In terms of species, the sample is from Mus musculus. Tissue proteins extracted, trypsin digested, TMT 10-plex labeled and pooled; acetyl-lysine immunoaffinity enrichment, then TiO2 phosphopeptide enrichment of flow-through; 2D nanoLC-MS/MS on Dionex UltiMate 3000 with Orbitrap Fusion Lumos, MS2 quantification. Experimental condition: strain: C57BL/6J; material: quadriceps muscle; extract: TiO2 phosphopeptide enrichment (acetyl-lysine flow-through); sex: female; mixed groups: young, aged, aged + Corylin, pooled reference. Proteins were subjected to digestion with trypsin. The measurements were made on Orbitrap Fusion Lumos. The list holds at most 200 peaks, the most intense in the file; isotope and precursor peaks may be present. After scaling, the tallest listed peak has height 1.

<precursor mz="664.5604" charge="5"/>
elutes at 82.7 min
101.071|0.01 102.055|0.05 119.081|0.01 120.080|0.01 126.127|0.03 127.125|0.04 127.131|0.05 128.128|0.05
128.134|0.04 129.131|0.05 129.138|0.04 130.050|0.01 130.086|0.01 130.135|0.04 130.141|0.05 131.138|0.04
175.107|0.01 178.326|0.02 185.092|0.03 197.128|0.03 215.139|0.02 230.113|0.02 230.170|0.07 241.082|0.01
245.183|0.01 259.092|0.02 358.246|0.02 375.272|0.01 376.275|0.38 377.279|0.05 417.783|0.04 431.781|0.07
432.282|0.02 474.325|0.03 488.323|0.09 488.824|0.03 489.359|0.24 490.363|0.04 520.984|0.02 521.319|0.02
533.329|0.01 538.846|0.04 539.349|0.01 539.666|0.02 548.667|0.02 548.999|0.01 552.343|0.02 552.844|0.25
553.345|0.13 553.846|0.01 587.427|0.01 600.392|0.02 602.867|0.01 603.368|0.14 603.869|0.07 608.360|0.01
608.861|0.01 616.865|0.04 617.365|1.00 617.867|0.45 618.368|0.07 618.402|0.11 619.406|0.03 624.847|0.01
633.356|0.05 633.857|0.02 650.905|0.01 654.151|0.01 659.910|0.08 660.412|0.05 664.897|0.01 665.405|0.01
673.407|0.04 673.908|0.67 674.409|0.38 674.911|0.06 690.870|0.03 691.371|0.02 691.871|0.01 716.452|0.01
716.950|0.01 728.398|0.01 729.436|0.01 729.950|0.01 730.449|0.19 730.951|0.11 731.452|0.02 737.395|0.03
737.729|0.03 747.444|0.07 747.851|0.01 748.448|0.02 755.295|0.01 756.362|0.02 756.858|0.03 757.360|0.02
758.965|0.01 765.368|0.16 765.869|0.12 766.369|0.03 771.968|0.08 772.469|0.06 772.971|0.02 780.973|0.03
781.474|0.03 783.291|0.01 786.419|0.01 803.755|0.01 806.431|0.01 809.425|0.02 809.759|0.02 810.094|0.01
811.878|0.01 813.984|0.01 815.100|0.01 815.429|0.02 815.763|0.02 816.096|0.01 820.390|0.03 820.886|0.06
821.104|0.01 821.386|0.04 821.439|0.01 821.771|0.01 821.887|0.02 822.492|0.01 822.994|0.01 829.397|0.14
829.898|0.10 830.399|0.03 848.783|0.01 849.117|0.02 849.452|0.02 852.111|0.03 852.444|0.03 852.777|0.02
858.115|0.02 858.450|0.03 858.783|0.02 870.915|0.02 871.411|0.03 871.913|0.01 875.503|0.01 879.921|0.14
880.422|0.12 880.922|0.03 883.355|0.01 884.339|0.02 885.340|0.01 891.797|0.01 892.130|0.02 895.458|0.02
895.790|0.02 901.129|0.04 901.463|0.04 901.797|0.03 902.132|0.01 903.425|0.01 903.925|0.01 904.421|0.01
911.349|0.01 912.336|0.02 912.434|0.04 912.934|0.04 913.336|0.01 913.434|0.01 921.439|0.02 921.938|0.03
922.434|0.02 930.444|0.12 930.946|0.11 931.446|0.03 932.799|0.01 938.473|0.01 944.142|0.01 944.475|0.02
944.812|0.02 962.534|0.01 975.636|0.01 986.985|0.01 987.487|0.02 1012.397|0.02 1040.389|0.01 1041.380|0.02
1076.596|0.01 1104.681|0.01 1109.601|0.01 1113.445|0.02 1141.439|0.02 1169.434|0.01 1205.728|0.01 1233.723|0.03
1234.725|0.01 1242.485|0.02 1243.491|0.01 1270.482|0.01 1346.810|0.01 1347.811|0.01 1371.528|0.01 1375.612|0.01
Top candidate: [+229.1629]-K[+229.1629]QFLEELLTTQC[+45.9877]DRFSQEEIK[+229.1629] (0.99)
Modifications: a TMT 6/10/11-plex tag on the N-terminus, a TMT 6/10/11-plex tag on K1, methylthio (MMTS) blocking on C12 and a TMT 6/10/11-plex tag on K21; Monoisotopic mass: 3317.7608 Da; Precursor error: +1.4 ppm; Bonds covered: 20 of 20; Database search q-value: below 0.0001; Observed mass: 3317.766 Da; Order not fixed by the main ion series: none
Marked peaks:
| m/z | ion |
|---|---|
| 101.07 | Q immonium |
| 102.06 | E immonium |
| 120.08 | F immonium |
| 126.13 | tag reporter |
| 127.13 | tag reporter |
| 127.13 | tag reporter |
| 128.13 | tag reporter |
| 128.13 | tag reporter |
| 129.13 | tag reporter |
| 129.14 | tag reporter |
| 130.14 | tag reporter |
| 130.14 | tag reporter |
| 131.14 | tag reporter |
| 197.13 | internal LT-H2O |
| 215.14 | internal LT |
| 230.11 | internal TQ |
| 230.17 | intact tag |
| 241.08 | internal EE-H2O |
| 245.18 | y2++ |
| 259.09 | internal EE |
| 358.25 | b2++ |
| 376.28 | y1 |
| 377.28 | y1 isotope |
| 431.78 | b3++ |
| 432.28 | b3++ isotope |
| 488.32 | b4++ |
| 488.82 | b4++ isotope |
| 489.36 | y2 |
| 490.36 | y2 isotope |
| 552.84 | b5++ |
| 553.35 | b5++ isotope |
| 553.85 | b5++ 2nd isotope |
| 587.43 | b1 |
| 600.39 | y3-H2O |
| 608.36 | b6-H2O++ |
| 608.86 | b6-H2O++ isotope |
| 617.37 | b6++ |
| 617.87 | b6++ isotope |
| 618.37 | b6++ 2nd isotope |
| 618.40 | y3 |
| 619.41 | y3 isotope |
| 624.85 | y8-NH3++ |
| 633.36 | y8++ |
| 633.86 | y8++ isotope |
| 673.91 | b7++ |
| 674.41 | b7++ isotope |
| 674.91 | b7++ 2nd isotope |
| 690.87 | y9++ |
| 691.37 | y9++ isotope |
| 691.87 | y9++ 2nd isotope |
| 729.44 | y4-H2O |
| 730.45 | b8++ |
| 730.95 | b8++ isotope |
| 731.45 | b8++ 2nd isotope |
| 737.40 | b14+++ |
| 737.73 | b14+++ isotope |
| 747.44 | y4 |
| 748.45 | y4 isotope |
| 756.36 | y10-H2O++ |
| 756.86 | y10-NH3++ |
| 757.36 | y10-NH3++ isotope |
| 765.37 | y10++ |
| 765.87 | y10++ isotope |
| 766.37 | y10++ 2nd isotope |
| 771.97 | b9-H2O++ |
| 772.47 | b9-H2O++ isotope |
| 772.97 | b9-H2O++ 2nd isotope |
| 780.97 | b9++ |
| 781.47 | b9++ isotope |
| 786.42 | b15+++ |
| 815.43 | b16+++ |
| 815.76 | b16+++ isotope |
| 816.10 | b16+++ 2nd isotope |
| 820.39 | y11-H2O++ |
| 820.89 | y11-NH3++ |
| 821.39 | y11-NH3++ isotope |
| 821.89 | y11-NH3++ 2nd isotope |
| 822.49 | b10-H2O++ |
| 822.99 | b10-H2O++ isotope |
| 829.40 | y11++ |
| 829.90 | y11++ isotope |
| 830.40 | y11++ 2nd isotope |
| 858.12 | b17+++ |
| 858.45 | b17+++ isotope |
| 858.78 | b17+++ 2nd isotope |
| 870.92 | y12-H2O++ |
| 871.41 | y12-NH3++ |
| 871.91 | y12-NH3++ isotope |
| 875.50 | y5 |
| 879.92 | y12++ |
| 880.42 | y12++ isotope |
| 880.92 | y12++ 2nd isotope |
| 901.13 | b18+++ |
| 901.46 | b18+++ isotope |
| 901.80 | b18+++ 2nd isotope |
| 902.13 | b18+++ 3rd isotope |
| 921.44 | y13-H2O++ |
| 921.94 | y13-NH3++ |
| 922.43 | y13-NH3++ isotope |
| 930.44 | y13++ |
| 930.95 | y13++ isotope |
| 931.45 | y13++ 2nd isotope |
| 944.14 | b19+++ |
| 944.48 | b19+++ isotope |
| 944.81 | b19+++ 2nd isotope |
| 962.53 | y6 |
| 975.64 | b4 |
| 986.99 | y14++ |
| 987.49 | y14++ isotope |
| 1104.68 | b5 |
| 1109.60 | y7 |
| 1205.73 | a6 |
| 1233.72 | b6 |
| 1234.73 | b6 isotope |
| 1346.81 | b7 |
| 1347.81 | b7 isotope |